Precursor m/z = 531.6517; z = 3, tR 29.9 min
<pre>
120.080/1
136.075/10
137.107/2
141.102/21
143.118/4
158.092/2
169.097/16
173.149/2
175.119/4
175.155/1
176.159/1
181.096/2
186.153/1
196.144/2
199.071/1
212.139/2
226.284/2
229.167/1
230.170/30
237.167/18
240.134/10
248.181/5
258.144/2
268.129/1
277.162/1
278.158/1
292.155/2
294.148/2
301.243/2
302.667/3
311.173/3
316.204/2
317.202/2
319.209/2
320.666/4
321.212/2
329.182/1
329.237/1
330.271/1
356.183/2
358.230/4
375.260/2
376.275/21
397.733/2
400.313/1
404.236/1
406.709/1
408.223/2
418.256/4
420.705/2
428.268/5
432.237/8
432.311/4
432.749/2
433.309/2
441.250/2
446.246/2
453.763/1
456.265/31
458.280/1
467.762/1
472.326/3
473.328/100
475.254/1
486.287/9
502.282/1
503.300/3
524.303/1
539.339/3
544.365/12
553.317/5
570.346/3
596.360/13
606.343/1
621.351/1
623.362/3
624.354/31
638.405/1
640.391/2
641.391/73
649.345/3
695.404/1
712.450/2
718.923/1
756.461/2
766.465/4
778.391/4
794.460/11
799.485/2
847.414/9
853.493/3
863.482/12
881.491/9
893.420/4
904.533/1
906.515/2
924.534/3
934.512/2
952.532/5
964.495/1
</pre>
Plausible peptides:
#1 (+42.01)-PEPAK(+229.16)SAPAPK(+229.16) [99%]
Mods: acetylation on the N-terminus, a TMT 6/10/11-plex tag on K5 and a TMT 6/10/11-plex tag on K11
Matched intensity: 41%
Bond coverage: 6 of 10
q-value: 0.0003
Stretches of unproven order: P1-K5
Marked peaks:
ion	m/z
intact tag	230.170
y2^2	237.167
int. APA	240.134
y4^2	321.212
y1	376.275
b5^2	397.733
b6^2	441.250
b7-18^2	467.762
y2	473.328
y3	544.365
y5	712.450
y10-17^2	718.923
a5	766.465
b5	794.460
y6	799.485
a6	853.493
b6-18	863.482
b6	881.491
a7	924.534
b7-18	934.512
b7	952.532

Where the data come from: The biological material was derived from Homo sapiens. Conditions of this sample: strain: SaOS-2; material: osteosarcoma cells; tmt mix: MST4 overexpression and empty vector control, three replicates each. Proteins were proteolysed with trypsin. The peptide ions were fragmented by HCD; the mass spectrometer was Orbitrap Fusion.